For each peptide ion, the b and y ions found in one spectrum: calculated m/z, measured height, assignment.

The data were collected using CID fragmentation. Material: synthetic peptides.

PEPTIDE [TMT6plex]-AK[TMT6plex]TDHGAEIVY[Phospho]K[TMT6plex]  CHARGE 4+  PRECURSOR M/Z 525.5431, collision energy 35
- 337.871  30 b(5)³⁺
- 356.878  90 b(6)³⁺
- 359.691  350 y(3)²⁺
- 376.276  120 y(1)
- 380.260  120 b(3)²⁺
- 416.233  190 y(4)²⁺
- 423.572  999 b(8)³⁺
- 437.774  110 b(4)²⁺
- 447.553  20 y(9)³⁺
- 461.266  310 b(9)³⁺
- 480.754  30 y(5)²⁺
- 494.289  220 b(10)³⁺
- 506.303  130 b(5)²⁺
- 516.272  40 y(6)²⁺
- 534.814  30 b(6)²⁺
- 570.332  140 b(7)²⁺
- 575.299  100 b(11)³⁺
- 613.313  10 y(8)²⁺
- 619.305  460 y(2)
- 634.854  669 b(8)²⁺
- 691.396  480 b(9)²⁺
- 718.374  290 y(3)
- 740.930  30 b(10)²⁺
- 831.458  50 y(4)
- 874.540  10 b(4)

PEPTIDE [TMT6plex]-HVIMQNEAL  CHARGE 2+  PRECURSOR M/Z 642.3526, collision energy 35
- 367.229  10 b(1)
- 419.744  30 b(5)²⁺
- 446.225  10 y(4)
- 466.298  40 b(2)
- 476.765  70 b(6)²⁺
- 541.287  739 b(7)²⁺
- 574.283  50 y(5)
- 576.805  999 b(8)²⁺
- 579.382  150 b(3)
- 705.324  50 y(6)
- 710.422  100 b(4)
- 818.408  10 y(7)
- 838.481  130 b(5)
- 952.524  30 b(6)
- 1081.566  10 b(7)

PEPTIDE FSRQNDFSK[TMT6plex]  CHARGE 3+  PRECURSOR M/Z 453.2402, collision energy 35
- 232.158  40 y(2)²⁺
- 235.108  30 b(2)
- 305.692  120 y(3)²⁺
- 317.159  10 b(5)²⁺
- 363.205  10 y(4)²⁺
- 374.672  430 b(6)²⁺
- 376.276  320 y(1)
- 391.209  30 b(3)
- 420.227  30 y(5)²⁺
- 448.206  40 b(7)²⁺
- 463.308  999 y(2)
- 484.256  30 y(6)²⁺
- 491.723  90 b(8)²⁺
- 519.267  60 b(4)
- 562.307  70 y(7)²⁺
- 605.823  50 y(8)²⁺
- 610.376  150 y(3)
- 633.310  30 b(5)
- 725.403  10 y(4)
- 748.337  130 b(6)
- 895.406  10 b(7)

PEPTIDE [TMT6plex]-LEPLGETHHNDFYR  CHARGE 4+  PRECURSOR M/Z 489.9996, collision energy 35
- 338.182  70 y(2)
- 343.254  20 b(1)
- 357.664  10 y(5)²⁺
- 415.226  20 b(9)³⁺
- 426.193  100 y(6)²⁺
- 453.240  30 b(10)³⁺
- 463.550  40 y(11)³⁺
- 472.297  310 b(2)
- 485.251  10 y(3)
- 495.901  20 y(12)³⁺
- 538.915  60 y(13)³⁺
- 540.605  30 b(12)³⁺
- 545.247  70 y(8)²⁺
- 553.806  100 b(8)²⁺
- 569.350  230 b(3)
- 594.960  10 b(13)³⁺
- 600.278  70 y(4)
- 609.768  30 y(9)²⁺
- 622.335  80 b(9)²⁺
- 638.279  999 y(10)²⁺
- 682.434  30 b(4)
- 694.821  60 y(11)²⁺
- 739.455  10 b(5)
- 743.347  50 y(12)²⁺
- 851.379  10 y(6)

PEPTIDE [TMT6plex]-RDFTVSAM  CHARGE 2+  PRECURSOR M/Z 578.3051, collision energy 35
- 221.095  60 y(2)
- 308.127  30 y(3)
- 375.211  80 b(4)²⁺
- 386.271  40 b(1)
- 407.196  80 y(4)
- 424.745  200 b(5)²⁺
- 468.261  749 b(6)²⁺
- 501.298  400 b(2)
- 503.780  999 b(7)²⁺
- 648.367  30 b(3)
- 655.312  70 y(6)
- 749.414  50 b(4)
- 848.483  200 b(5)
- 935.515  120 b(6)
- 1006.552  110 b(7)

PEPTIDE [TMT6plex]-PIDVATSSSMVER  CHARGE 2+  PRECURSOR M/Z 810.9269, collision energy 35
- 304.162  10 y(2)
- 403.230  20 y(3)
- 440.307  90 b(2)
- 448.711  70 y(8)²⁺
- 534.270  30 y(4)
- 555.334  999 b(3)
- 621.302  50 y(5)
- 647.819  10 y(12)²⁺
- 654.402  170 b(4)
- 708.334  40 y(6)
- 725.440  140 b(5)
- 795.367  80 y(7)
- 826.487  60 b(6)
- 896.414  120 y(8)
- 913.519  50 b(7)
- 967.451  220 y(9)
- 1000.551  20 b(8)
- 1066.520  789 y(10)
- 1087.583  50 b(9)
- 1181.547  140 y(11)
- 1218.624  40 b(10)
- 1294.631  40 y(12)
- 1317.692  30 b(11)
- 1446.735  130 b(12)

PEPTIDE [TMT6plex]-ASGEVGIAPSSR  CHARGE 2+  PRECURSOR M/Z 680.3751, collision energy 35
- 262.151  30 y(2)
- 301.207  150 b(1)
- 388.239  100 b(2)
- 393.727  20 y(8)²⁺
- 445.261  70 b(3)
- 446.236  300 y(4)
- 517.273  260 y(5)
- 574.303  599 b(4)
- 630.357  50 y(6)
- 673.372  100 b(5)
- 687.378  160 y(7)
- 730.393  440 b(6)
- 786.447  490 y(8)
- 843.477  649 b(7)
- 914.514  999 b(8)
- 915.489  330 y(9)
- 972.511  160 y(10)
- 1059.543  440 y(11)
- 1098.599  40 b(10)
- 1185.631  90 b(11)

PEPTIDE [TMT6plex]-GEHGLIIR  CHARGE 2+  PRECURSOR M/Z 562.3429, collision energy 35
- 175.119  89 y(1)
- 286.200  10 y(5)²⁺
- 287.192  35 b(1)
- 288.203  30 y(2)
- 305.661  242 b(4)²⁺
- 362.203  495 b(5)²⁺
- 401.287  40 y(3)
- 416.234  415 b(2)
- 418.745  460 b(6)²⁺
- 475.287  143 b(7)²⁺
- 514.371  183 y(4)
- 553.293  999 b(3)
- 571.393  84 y(5)
- 610.315  84 b(4)
- 708.452  445 y(6)
- 723.399  242 b(5)
- 836.483  346 b(6)
- 837.494  148 y(7)
- 949.567  391 b(7)

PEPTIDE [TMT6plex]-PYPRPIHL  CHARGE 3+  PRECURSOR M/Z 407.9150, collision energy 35
- 132.102  40 y(1)
- 269.161  30 y(2)
- 372.224  70 b(4)²⁺
- 420.750  20 b(5)²⁺
- 477.292  999 b(6)²⁺
- 479.298  20 y(4)
- 490.286  40 b(2)
- 545.822  679 b(7)²⁺

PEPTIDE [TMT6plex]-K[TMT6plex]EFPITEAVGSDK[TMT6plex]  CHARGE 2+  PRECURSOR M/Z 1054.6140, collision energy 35
- 376.276  869 y(1)
- 491.303  90 y(2)
- 578.335  130 y(3)
- 587.428  529 b(1)
- 587.865  110 b(6)²⁺
- 635.356  579 y(4)
- 652.387  130 b(7)²⁺
- 687.905  170 b(8)²⁺
- 716.471  859 b(2)
- 734.425  270 y(5)
- 737.440  80 b(9)²⁺
- 765.950  50 b(10)²⁺
- 805.462  599 y(6)
- 809.466  20 b(11)²⁺
- 863.539  869 b(3)
- 866.980  240 b(12)²⁺
- 934.504  150 y(7)
- 960.592  90 b(4)
- 1035.552  310 y(8)
- 1073.676  310 b(5)
- 1148.636  60 y(9)
- 1174.724  150 b(6)
- 1245.689  989 y(10)
- 1303.766  500 b(7)
- 1374.803  450 b(8)
- 1392.757  539 y(11)
- 1473.872  500 b(9)
- 1521.800  270 y(12)
- 1530.893  110 b(10)
- 1617.925  60 b(11)
- 1732.952  999 b(12)

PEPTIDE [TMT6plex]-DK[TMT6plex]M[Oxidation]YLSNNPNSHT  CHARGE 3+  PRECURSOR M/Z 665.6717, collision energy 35
- 257.124  73 y(2)
- 344.156  49 y(3)
- 345.197  171 b(1)
- 351.731  24 b(2)²⁺
- 425.249  49 b(3)²⁺
- 435.689  24 y(8)²⁺
- 506.781  49 b(4)²⁺
- 555.252  171 y(5)
- 563.323  171 b(5)²⁺
- 573.762  24 y(10)²⁺
- 606.839  122 b(6)²⁺
- 647.280  171 y(11)²⁺
- 702.455  24 b(2)
- 720.881  999 b(8)²⁺
- 769.408  97 b(9)²⁺
- 783.338  24 y(7)
- 826.429  439 b(10)²⁺
- 870.370  975 y(8)
- 983.454  24 y(9)

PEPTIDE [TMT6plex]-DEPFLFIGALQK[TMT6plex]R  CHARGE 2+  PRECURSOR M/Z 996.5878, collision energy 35
- 345.197  323 b(1)
- 474.240  569 b(2)
- 507.835  15 y(7)²⁺
- 532.377  31 y(2)
- 571.292  46 b(3)
- 581.369  15 y(8)²⁺
- 637.911  46 y(9)²⁺
- 660.435  92 y(3)
- 711.445  46 y(10)²⁺
- 718.361  215 b(4)
- 759.972  553 y(11)²⁺
- 773.519  123 y(4)
- 824.493  999 y(12)²⁺
- 831.445  384 b(5)
- 844.557  123 y(5)
- 901.578  599 y(6)
- 909.532  200 b(12)²⁺
- 978.513  384 b(6)
- 1014.662  292 y(7)
- 1091.597  277 b(7)
- 1148.619  92 b(8)
- 1161.731  446 y(8)
- 1219.656  92 b(9)
- 1274.815  138 y(9)
- 1332.740  61 b(10)
- 1421.883  46 y(10)
- 1460.799  46 b(11)
- 1518.936  830 y(11)
- 1647.978  215 y(12)
- 1818.057  92 b(12)

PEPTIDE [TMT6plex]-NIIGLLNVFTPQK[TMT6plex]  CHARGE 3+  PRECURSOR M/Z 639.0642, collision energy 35
- 301.197  330 y(3)²⁺
- 344.213  20 b(1)
- 351.721  110 y(4)²⁺
- 376.276  150 y(1)
- 425.255  80 y(5)²⁺
- 457.297  30 b(2)
- 474.789  40 y(6)²⁺
- 504.334  150 y(2)
- 531.811  30 y(7)²⁺
- 570.381  40 b(3)
- 588.353  40 y(8)²⁺
- 601.387  999 y(3)
- 627.403  240 b(4)
- 673.406  10 y(10)²⁺
- 702.435  200 y(4)
- 740.487  140 b(5)
- 849.503  260 y(5)
- 853.571  90 b(6)
- 967.614  100 b(7)
- 1062.615  10 y(7)
- 1066.682  120 b(8)
- 1213.751  40 b(9)
- 1314.798  80 b(10)